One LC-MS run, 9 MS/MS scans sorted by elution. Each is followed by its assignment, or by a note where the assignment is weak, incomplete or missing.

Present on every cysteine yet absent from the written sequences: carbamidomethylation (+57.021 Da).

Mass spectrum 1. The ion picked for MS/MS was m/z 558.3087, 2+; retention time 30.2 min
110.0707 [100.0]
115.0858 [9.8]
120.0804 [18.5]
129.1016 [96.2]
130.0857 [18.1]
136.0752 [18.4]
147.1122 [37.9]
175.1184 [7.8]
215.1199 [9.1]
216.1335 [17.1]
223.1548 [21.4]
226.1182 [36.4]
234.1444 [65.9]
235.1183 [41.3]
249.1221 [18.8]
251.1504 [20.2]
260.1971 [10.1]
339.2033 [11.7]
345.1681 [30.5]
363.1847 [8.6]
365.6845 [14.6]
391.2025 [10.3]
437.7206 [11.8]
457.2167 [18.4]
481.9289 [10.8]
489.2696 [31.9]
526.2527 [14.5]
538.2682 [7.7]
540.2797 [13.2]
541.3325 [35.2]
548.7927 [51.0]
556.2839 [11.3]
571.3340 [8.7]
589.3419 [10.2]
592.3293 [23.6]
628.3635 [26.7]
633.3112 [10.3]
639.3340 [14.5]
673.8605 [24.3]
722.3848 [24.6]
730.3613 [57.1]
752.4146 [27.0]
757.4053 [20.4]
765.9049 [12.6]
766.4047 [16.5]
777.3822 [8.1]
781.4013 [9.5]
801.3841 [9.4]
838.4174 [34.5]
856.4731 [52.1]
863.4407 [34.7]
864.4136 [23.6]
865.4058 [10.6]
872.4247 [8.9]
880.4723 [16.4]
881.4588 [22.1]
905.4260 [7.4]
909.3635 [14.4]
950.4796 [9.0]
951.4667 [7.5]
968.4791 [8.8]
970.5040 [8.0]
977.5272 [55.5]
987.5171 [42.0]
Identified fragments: 147.11 [y1+ +K] | 260.20 [y2+ +L] | 541.33 [y5+ +PPS] | 628.36 [y6+ +S] | 757.41 [y7+ +E] | 856.47 [y8+ +V] | 987.52 [y9+ +M] | 129.10 [y1-H2O+] | 130.09 [y1-NH3+] | 838.42 [b8-H2O+]
Putative IDs:
1) KMVESPPSLK 99%
Molecular formula: C49H86N12O15S
Theoretical neutral mass: 1114.6056 Da
Mass error: -2.5 ppm
Protein match: GDP-Man:Man(3)GlcNAc(2)-PP-Dol alpha-1,2-mannosyltransferase (ALG11, Q2TAA5)
Taxon: Homo sapiens

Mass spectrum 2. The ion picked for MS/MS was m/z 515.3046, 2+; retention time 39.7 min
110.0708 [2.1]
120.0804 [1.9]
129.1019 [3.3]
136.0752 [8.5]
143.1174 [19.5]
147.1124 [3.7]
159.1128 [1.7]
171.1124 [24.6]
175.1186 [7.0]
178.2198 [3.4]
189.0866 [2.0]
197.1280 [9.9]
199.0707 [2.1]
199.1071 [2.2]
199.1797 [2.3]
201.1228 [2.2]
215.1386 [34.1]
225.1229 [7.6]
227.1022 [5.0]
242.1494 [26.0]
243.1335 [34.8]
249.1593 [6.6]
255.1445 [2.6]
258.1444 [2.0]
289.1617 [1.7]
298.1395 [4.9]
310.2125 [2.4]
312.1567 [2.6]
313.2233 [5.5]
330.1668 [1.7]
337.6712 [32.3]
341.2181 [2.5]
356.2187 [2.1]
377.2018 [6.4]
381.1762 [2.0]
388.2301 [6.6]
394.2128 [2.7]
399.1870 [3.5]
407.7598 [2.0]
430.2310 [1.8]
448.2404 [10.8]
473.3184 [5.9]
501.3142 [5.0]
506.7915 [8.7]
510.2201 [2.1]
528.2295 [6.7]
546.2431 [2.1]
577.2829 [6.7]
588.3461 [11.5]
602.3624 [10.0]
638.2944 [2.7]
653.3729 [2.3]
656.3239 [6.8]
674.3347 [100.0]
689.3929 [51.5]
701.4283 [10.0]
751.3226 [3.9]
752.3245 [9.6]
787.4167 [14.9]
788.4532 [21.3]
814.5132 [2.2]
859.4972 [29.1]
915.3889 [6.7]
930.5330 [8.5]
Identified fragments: 175.12 [y1+ +R] | 289.16 [y2+ +N] | 388.23 [y3+ +V] | 501.31 [y4+ +I] | 602.36 [y5+ +T] | 689.39 [y6+ +S] | 859.50 [y8+ +AV] | 930.53 [y9+ +A] | 171.11 [b2+ +VA] | 242.15 [b3+ +A] | 341.22 [b4+ +V] | 143.12 [a2+] | 313.22 [a4+] | 506.79 [precursor-NH3++] | 258.14 [internal AVS]
Putative IDs:
1) VAAVSTIVNR 99%
Molecular formula: C44H80N14O14
Theoretical neutral mass: 1028.5978 Da
Mass error: -3.1 ppm
Protein match: Calcium-independent phospholipase A2-gamma (PNPLA8, Q9NP80)
Taxon: Homo sapiens

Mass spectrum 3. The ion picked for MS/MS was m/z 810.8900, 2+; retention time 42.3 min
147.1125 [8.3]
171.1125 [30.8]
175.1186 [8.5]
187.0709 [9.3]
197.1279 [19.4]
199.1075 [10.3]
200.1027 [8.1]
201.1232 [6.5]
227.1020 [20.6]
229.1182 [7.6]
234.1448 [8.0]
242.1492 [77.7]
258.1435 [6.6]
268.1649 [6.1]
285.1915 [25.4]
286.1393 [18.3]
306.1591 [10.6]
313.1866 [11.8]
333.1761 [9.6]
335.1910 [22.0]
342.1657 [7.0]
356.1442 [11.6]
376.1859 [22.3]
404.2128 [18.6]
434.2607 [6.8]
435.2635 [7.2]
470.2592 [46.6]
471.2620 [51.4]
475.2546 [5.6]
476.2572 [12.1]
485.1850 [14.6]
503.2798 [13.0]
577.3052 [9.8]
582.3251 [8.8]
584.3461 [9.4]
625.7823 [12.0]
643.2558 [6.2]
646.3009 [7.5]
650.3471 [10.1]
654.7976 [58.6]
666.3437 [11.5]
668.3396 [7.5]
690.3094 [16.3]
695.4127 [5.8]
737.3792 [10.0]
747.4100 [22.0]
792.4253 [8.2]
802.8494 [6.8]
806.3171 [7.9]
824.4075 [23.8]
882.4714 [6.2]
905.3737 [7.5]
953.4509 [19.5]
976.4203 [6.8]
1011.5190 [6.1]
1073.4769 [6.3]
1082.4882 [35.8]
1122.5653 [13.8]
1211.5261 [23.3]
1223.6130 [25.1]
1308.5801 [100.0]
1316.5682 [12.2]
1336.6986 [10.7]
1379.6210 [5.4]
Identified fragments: 147.11 [y1+ +K] | 333.18 [y3+ +GE] | 404.21 [y4+ +A] | 503.28 [y5+ +V] | 666.34 [y6+ +Y] | 737.38 [y7+ +A] | 824.41 [y8+ +S] | 953.45 [y9+ +E] | 1082.49 [y10+ +E] | 1211.53 [y11+ +E] | 1308.58 [y12+ +P] | 654.80 [y12++] | 1379.62 [y13+ +A] | 690.31 [y13++] | 171.11 [b2+ +LG] | 242.15 [b3+ +A] | 313.19 [b4+ +A] | 258.14 [y2-H2O+] | 285.19 [a4+] | 187.07 [internal GE] | 199.11 [internal PE-CO] | 200.10 [internal GAA] | 227.10 [internal PE] | 356.14 [internal PEE] | 485.19 [internal PEEE] | 643.26 [internal PEEESA]
Putative IDs:
1) LGAAPEEESAYVAGEK 99%
Molecular formula: C70H109N17O27
Theoretical neutral mass: 1619.7679 Da
Mass error: -1.5 ppm
Protein match: NSFL1 cofactor p47 (NSFL1C, Q9UNZ2)
Taxon: Homo sapiens

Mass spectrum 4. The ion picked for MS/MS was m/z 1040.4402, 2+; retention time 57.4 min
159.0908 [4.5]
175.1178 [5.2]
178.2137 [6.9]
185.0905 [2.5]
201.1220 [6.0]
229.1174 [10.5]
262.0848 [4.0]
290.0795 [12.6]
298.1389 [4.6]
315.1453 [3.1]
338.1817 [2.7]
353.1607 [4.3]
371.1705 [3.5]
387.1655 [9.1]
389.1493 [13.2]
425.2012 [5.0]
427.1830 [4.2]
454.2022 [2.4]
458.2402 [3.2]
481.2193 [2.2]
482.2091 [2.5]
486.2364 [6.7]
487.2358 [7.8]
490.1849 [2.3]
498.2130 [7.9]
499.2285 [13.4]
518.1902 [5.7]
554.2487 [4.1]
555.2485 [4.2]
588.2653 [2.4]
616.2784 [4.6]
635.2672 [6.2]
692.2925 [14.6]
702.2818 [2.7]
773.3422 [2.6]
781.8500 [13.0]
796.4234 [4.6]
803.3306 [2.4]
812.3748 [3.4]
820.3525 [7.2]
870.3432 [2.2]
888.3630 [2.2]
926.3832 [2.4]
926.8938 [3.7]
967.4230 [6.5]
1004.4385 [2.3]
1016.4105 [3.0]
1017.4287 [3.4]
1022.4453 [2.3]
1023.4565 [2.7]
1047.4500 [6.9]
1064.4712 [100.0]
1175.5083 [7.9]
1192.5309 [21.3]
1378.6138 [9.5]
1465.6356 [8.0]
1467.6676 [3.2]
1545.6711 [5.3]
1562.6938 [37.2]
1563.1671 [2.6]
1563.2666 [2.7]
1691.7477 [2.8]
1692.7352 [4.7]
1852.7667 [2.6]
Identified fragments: 175.12 [y1+ +R] | 338.18 [y2+ +Y] | 498.21 [y3+ +C] | 635.27 [y4+ +H] | 692.29 [y5+ +G] | 820.35 [y6+ +Q] | 967.42 [y7+ +F] | 1064.47 [y8+ +P] | 1192.53 [y9+ +Q] | 1378.61 [y10+ +W] | 1465.64 [y11+ +S] | 1562.69 [y12+ +P] | 781.85 [y12++] | 1691.75 [y13+ +E] | 926.38 [y14++ +C] | 229.12 [b2+ +VE] | 389.15 [b3+ +C] | 518.19 [b4+ +E] | 702.28 [b6+ +PS] | 888.36 [b7+ +W] | 1016.41 [b8+ +Q] | 803.33 [y6-NH3+] | 1047.45 [y8-NH3+] | 1175.51 [y9-NH3+] | 588.27 [y9-NH3++] | 1545.67 [y12-NH3+] | 773.34 [y12-NH3++] | 870.34 [b7-H2O+] | 201.12 [a2+] | 185.09 [internal PS] | 262.08 [internal EC-CO] | 290.08 [internal EC] | 315.15 [internal WQ] | 353.16 [internal PSW-H2O] | 371.17 [internal PSW] | 499.23 [internal PSWQ] | 159.09 [imm W]
Putative IDs:
1) VECEPSWQPFQGHCYR 99%
Molecular formula: C91H126N26O27S2
Theoretical neutral mass: 2078.8727 Da
Mass error: -3.3 ppm
Protein match: C-type mannose receptor 2 (MRC2, Q9UBG0)
Taxon: Homo sapiens

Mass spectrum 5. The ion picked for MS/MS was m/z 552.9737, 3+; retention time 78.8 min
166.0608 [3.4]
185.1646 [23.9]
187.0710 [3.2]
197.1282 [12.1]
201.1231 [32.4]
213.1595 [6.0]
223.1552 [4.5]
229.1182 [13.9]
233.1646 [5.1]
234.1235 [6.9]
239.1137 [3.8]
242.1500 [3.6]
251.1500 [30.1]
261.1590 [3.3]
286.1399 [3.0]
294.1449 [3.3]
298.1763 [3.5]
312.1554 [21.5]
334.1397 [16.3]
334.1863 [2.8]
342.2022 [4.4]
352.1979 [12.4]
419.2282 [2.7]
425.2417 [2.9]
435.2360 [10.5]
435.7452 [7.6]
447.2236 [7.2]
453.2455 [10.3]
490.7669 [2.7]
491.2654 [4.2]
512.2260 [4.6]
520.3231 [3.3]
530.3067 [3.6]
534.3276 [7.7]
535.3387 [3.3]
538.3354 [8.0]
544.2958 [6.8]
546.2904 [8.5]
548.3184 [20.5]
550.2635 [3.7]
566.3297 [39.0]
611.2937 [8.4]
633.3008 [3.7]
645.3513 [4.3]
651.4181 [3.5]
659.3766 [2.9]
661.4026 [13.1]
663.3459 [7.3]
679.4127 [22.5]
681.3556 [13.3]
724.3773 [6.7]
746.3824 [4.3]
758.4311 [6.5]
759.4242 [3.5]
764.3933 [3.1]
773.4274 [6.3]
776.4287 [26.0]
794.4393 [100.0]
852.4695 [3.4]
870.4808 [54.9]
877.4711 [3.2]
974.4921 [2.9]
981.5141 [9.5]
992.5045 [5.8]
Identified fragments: 773.43 [y7+] | 870.48 [y8+ +P] | 435.75 [y8++] | 213.16 [b2+ +IV] | 546.29 [b5+ +GEF] | 659.38 [b6+ +L] | 491.27 [y9-NH3++] | 185.16 [a2+]
Putative IDs:
1) IVGEFLQPGGYHVLK 90%
Molecular formula: C79H121N19O20
Theoretical neutral mass: 1655.9035 Da
Mass error: -2.6 ppm
Protein match: Squalene monooxygenase (SQLE, Q14534)
Taxon: Homo sapiens

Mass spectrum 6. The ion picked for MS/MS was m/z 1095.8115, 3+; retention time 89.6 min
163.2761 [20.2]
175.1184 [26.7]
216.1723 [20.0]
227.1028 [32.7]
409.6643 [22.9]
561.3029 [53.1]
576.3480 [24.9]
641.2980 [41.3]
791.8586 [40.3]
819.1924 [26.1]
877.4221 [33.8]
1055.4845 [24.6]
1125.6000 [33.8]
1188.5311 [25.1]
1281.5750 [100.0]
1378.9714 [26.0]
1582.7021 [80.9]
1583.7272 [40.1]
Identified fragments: 175.12 [y1+ +R] | 1055.48 [y8+] | 1281.58 [y10+ +PE] | 641.30 [y10++] | 1582.70 [y13+ +PGF] | 791.86 [y13++] | 227.10 [internal PE]
Putative IDs:
1) GADSFCTPEPESLGPGTPGFPEQEEDELHR 60%

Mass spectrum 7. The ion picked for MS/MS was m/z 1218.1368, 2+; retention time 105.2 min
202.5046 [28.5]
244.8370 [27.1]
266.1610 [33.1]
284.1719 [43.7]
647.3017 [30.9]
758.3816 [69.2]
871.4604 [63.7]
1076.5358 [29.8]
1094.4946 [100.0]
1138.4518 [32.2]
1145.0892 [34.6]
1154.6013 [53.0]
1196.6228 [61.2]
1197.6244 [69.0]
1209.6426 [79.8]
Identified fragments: 284.17 [y2+ +HK] | 758.38 [b6+] | 871.46 [b7+ +I] | 1196.62 [b10+ +PLD] | 1145.09 [b19++] | 266.16 [y2-H2O+] | 1209.64 [precursor-NH3++] | 1197.62 [b10+ M+1]
Putative IDs:
1) RFPLEDIPLDEKEAAQWLHK 90%
Molecular formula: C112H171N29O32
Theoretical neutral mass: 2434.2645 Da
Mass error: -2.2 ppm
Protein match: 1-acyl-sn-glycerol-3-phosphate acyltransferase gamma (AGPAT3, Q9NRZ7)
Taxon: Homo sapiens

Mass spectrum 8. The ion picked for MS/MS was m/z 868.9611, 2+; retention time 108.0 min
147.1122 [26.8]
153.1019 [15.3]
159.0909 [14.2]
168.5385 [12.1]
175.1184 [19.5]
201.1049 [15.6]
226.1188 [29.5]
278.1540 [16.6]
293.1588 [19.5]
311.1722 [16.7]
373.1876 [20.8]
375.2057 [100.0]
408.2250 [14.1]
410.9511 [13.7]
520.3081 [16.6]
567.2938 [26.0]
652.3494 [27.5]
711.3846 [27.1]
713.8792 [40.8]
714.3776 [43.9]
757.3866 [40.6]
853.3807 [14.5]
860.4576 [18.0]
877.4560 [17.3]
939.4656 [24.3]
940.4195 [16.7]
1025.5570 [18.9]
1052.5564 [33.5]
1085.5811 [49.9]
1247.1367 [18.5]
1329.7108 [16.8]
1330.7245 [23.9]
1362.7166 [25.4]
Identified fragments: 147.11 [y1+ +K] | 278.15 [y2+ +M] | 375.21 [y3+ +P] | 860.46 [y7+] | 1085.58 [y9+ +PQ] | 1329.71 [y11+ +PF] | 713.88 [y12++ +P] | 311.17 [b3+ +[-17.0265]-QKA] | 408.23 [b4+ +P] | 652.35 [b6+ +PF] | 877.46 [b8+ +PQ] | 1362.72 [b12+] | 293.16 [b3-H2O+] | 226.12 [internal PQ] | 373.19 [internal FPQ] | 567.29 [internal PPFPQ] | 711.38 [internal PQPQFI] | 714.38 [y12++ M+1] | 1330.72 [y11+ M+1]
Putative IDs:
1) [-17.0265]-QKAPPFPQPQFIPMK 99%
Molecular formula: C84H125N19O19S
Theoretical neutral mass: 1735.9120 Da
Mass error: -2.5 ppm
Protein match: Tyrosine-protein kinase transmembrane receptor ROR2 (ROR2, Q01974)
Taxon: Homo sapiens

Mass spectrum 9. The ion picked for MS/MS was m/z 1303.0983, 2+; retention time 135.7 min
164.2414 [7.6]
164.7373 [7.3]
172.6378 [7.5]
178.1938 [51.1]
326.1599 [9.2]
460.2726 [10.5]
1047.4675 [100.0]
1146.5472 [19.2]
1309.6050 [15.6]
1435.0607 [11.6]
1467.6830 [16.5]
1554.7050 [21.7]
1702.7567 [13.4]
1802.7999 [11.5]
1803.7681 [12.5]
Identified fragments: 1047.47 [y9+] | 1146.55 [y10+ +V] | 1309.61 [y11+ +Y] | 1467.68 [y13+ +SA] | 1554.71 [y14+ +S] | 1802.80 [y16+ +TF]
Putative IDs:
1) ALIGEMGMTFSSAYVPSALCCPSR 90%
Molecular formula: C111H177N29O35S4
Theoretical neutral mass: 2604.1845 Da
Mass error: -0.9 ppm
Protein match: N-acetylglucosamine-6-sulfatase (GNS, P15586)
Taxon: Homo sapiens

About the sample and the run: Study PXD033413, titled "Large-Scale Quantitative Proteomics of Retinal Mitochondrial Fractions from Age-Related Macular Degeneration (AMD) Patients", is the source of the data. The sample comes from Homo sapiens. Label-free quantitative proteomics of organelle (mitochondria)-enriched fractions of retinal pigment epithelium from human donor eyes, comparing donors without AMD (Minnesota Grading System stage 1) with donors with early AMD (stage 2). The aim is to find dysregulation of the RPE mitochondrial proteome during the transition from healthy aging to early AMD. Recorded for this sample: material: retinal pigment epithelium, organelle-enriched fraction; clinical group: early AMD (Minnesota Grading System stage 2). The peptides come from proteins digested with trypsin. MS used: Orbitrap Fusion Lumos.